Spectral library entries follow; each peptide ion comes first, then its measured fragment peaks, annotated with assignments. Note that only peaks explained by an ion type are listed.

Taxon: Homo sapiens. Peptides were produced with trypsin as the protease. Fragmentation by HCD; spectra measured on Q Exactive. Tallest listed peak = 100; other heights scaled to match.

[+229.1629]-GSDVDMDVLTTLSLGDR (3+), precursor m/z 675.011
104.053 42 Imm-M
112.087 6 Imm-R-NH3
158.092 12 y1-NH3
173.128 8 internal LS-CO
175.119 61 y1
183.113 6 internal LS-H2O
185.092 10 internal TT-H2O
185.165 6 internal VL-CO
187.108 10 internal DV-CO
187.144 9 internal LT-CO
197.128 7 internal LT-H2O
201.123 10 internal LS
203.102 6 internal TT
213.159 4 internal VL
215.102 5 internal DV
215.139 11 internal LT
219.080 10 internal DM-CO
230.170 28 intact tag
247.074 24 internal DM
273.119 5 y2-NH3
286.139 9 internal LGD
287.191 4 b1
290.145 5 y2
330.141 12 y3-NH3
347.167 17 y3
362.101 10 internal DMD
443.224 6 y4-NH3
460.251 12 y4
489.250 48 b3
547.283 37 y5
588.319 30 b4
660.368 30 y6
703.345 95 b5
761.414 24 y7
834.385 9 b6
862.461 35 y8
949.412 100 b7
975.545 15 y9
1048.481 14 b8
Confidence: 0.99